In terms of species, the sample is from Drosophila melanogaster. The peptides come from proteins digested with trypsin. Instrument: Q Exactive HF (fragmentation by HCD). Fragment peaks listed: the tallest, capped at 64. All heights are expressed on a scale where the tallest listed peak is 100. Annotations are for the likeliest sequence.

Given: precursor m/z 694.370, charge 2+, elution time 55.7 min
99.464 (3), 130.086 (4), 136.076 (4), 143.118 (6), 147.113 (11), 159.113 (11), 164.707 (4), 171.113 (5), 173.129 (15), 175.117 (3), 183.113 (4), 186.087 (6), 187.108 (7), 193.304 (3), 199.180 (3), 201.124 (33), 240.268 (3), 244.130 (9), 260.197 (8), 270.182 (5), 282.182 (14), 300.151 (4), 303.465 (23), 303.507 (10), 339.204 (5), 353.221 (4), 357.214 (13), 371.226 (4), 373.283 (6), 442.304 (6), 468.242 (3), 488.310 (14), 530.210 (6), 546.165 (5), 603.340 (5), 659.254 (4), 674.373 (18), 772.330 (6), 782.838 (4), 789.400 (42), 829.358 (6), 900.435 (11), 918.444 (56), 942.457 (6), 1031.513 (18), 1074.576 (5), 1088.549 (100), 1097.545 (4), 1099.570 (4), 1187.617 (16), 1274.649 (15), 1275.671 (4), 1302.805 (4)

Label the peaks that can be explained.
130.086 → y1-NH3
143.118 → internal GL-CO
147.113 → y1
159.113 → internal SV-CO
171.113 → internal GL
173.129 → a2
183.113 → b2-H2O
187.108 → internal SV
201.124 → b2
244.130 → internal SVG
260.197 → y2
270.182 → internal VGL
282.182 → b3-H2O
339.204 → b4-H2O
357.214 → b4
373.283 → y3
488.310 → y4
603.340 → y5
674.373 → y6
789.400 → y7
900.435 → b9
918.444 → y8
1088.549 → y10
1187.617 → y11
1274.649 → y12

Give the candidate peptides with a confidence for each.
LSVGLEDADDLIK (0.99)

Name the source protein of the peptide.
cystathionine gamma-lyase (Cth, O97121), residues 369 to 381.

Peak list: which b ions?
b2, b4 and b9.

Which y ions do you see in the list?
y1, y2, y3, y4, y5, y6, y7, y8, y10, y11 and y12.

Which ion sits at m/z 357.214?
m/z 357.214 represents b4, namely the first 4 residues (LSVG), charge 1+.